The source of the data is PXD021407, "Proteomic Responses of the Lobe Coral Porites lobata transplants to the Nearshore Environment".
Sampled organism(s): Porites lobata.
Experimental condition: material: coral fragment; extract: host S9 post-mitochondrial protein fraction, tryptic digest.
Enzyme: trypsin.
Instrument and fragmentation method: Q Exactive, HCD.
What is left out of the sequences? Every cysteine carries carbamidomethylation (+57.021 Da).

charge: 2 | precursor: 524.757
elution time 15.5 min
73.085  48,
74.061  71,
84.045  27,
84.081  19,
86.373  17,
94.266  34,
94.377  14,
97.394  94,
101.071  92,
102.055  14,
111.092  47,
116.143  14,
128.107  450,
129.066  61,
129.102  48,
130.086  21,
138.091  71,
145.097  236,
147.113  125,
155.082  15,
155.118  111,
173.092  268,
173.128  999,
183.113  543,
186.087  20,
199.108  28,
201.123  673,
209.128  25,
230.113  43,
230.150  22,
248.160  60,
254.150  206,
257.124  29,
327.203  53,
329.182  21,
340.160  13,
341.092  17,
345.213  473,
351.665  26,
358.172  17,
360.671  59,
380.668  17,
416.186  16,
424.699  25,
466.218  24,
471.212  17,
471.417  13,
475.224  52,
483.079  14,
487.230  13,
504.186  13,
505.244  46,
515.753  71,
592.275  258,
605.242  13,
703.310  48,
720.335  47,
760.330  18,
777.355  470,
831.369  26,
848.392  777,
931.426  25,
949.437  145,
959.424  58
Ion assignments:
y1	147.11
y2	248.16
y3	345.21
y4	505.24
y5	592.28
y6	720.34
y6^2	360.67
y7	777.36
y8	848.39
y8^2	424.70
y9	949.44
y9^2	475.22
b2	201.12
b4	329.18
y1-H2O	129.10
y1-NH3	130.09
y2-H2O	230.15
y3-H2O	327.20
y4-H2O	487.23
y6-NH3	703.31
y6-H2O^2	351.67
y7-NH3	760.33
y7-NH3^2	380.67
y8-NH3	831.37
y8-NH3^2	416.19
y9-H2O	931.43
y9-H2O^2	466.22
b2-H2O	183.11
b3-H2O	254.15
a2	173.13
precursor-H2O^2	515.75
int. AG	129.07
int. TA-CO	145.10
int. TA-H2O	155.08
int. TA	173.09
int. GQ	186.09
int. PT	199.11
int. TAG	230.11
int. AGQ	257.12
int. TAGQ	358.17
immonium T	74.06
immonium Q-NH3	84.05
immonium K-NH3	84.08
immonium Q	101.07
Peptide: VTAGQSCPTK
Match probability: 99%
Lower-ranked matches: none
Bond coverage: 9 of 9
Source protein: Fructose-bisphosphate aldolase (PLOB_00017641, A0ABN8NH48)
Location: 231-240
Organism: Porites lobata
Cleavage: one end was not made by the enzyme
Order not shown by the fragments: none